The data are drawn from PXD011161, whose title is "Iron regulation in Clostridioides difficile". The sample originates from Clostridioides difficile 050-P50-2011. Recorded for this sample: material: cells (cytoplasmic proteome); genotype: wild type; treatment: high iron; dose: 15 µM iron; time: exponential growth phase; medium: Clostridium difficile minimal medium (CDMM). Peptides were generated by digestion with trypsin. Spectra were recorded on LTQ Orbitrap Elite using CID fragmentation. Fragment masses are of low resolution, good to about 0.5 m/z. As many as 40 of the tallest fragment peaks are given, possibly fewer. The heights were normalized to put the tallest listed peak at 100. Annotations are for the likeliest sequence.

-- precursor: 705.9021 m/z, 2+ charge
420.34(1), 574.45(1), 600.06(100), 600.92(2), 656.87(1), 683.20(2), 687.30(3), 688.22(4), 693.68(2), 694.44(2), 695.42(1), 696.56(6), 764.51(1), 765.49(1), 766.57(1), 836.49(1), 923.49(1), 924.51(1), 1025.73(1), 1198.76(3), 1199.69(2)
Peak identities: {"y13^2": 600.06, "a8": 696.56, "y7": 687.30, "y13": 1198.76, "y13 M+1": 1199.69, "y6": 574.45}
ID: VLPGGGNELGLTGVK
Chance of being right: 60%
Precursor neutral mass: 1409.790 Da